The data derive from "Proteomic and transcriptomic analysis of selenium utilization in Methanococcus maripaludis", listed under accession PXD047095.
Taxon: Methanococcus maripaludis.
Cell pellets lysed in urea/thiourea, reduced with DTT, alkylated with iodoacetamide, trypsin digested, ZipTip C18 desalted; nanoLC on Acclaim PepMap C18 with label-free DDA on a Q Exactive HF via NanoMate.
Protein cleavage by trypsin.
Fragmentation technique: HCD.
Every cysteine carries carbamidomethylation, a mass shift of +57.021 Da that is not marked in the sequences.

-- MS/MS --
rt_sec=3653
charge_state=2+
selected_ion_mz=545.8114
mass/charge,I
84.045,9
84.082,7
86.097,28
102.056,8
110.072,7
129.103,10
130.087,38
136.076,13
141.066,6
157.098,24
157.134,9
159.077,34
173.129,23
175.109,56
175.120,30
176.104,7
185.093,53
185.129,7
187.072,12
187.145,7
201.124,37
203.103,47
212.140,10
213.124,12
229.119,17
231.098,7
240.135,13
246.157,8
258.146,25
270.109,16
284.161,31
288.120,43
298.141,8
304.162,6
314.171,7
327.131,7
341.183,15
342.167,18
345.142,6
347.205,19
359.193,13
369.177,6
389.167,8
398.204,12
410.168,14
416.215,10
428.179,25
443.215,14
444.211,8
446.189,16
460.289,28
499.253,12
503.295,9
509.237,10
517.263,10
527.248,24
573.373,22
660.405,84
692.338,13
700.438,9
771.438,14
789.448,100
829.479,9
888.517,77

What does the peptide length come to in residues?
Length: 10 residues.

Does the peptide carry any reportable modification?
No, none to report.

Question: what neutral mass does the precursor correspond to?
M = (m/z − 1.00728) × 2 = 1089.608 Da.

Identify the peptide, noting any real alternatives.
TTVESLLTAR - 0.99

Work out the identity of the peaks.
immonium E-H2O = 84.045, immonium L/I = 86.097, immonium E = 102.056, TV-CO internal = 173.129, a2 = 175.109, y1 = 175.120, b2-H2O = 185.093, TV internal = 201.124, b2 = 203.103, VE internal = 229.119, y2 = 246.157, b3-H2O = 284.161, y3 = 347.205, y4 = 460.289, y5 = 573.373, y6 = 660.405, y7-H2O = 771.438, y7 = 789.448, y8 = 888.517

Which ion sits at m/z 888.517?
m/z: 888.517 | Ion: y8 | Description: the last 8 residues (VESLLTAR), charge 1+

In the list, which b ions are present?
b2.